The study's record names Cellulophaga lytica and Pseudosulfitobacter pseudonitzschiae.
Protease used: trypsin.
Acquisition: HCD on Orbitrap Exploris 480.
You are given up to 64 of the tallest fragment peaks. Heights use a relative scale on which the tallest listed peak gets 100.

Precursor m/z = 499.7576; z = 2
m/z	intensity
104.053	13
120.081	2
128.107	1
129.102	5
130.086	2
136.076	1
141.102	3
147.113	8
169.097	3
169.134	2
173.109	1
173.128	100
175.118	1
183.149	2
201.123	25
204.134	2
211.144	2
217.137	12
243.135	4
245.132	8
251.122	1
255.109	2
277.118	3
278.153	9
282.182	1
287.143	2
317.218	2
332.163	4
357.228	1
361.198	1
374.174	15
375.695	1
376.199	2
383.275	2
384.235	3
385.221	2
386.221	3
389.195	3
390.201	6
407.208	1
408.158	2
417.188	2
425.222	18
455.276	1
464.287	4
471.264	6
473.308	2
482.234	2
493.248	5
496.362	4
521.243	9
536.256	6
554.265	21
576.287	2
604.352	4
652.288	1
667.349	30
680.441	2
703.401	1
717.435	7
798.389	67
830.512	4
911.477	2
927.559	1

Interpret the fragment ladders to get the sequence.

The neutral mass is 997.501 Da for the 2+ precursor at m/z 499.7576.

y ladder (C-terminus first), start = water + proton (19.018):
y1 147.113: +128.095 = K
y2 278.153: +131.040 = M
y3 425.222: +147.069 = F
y4 554.265: +129.043 = E
y5 667.349: +113.084 = L/I
y6 798.389: +131.040 = M
y7 911.477: +113.088 = L/I
What is left from the last y ion to MH+: 87.03 = S

The b series goes from the N-terminus, and its starting value is a proton (1.007):
b2 201.123: +200.116 = maybe L/I + S, or T + V; order not shown
b3 332.163: +131.040 = M

The spectrum matches SLMIEFMK, whose calculated mass is 997.498 Da. These steps cannot tell L from I.

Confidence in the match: 0.99
Fragment assignments: a2 (173.128); y6 (798.389); y5 (667.349); b2 (201.123); y4 (554.265); y3 (425.222); int MIE (374.174); imm(M) (104.053); int LM-CO (217.137); y2 (278.153); int MIEF (521.243); y1 (147.113); int LM (245.132); int IEF (390.201); y4-H2O (536.256); y1-H2O (129.102); int IE (243.135); b3 (332.163); int EF (277.118); y1-NH3 (130.086); int EFM (408.158); imm(F) (120.081); y7 (911.477)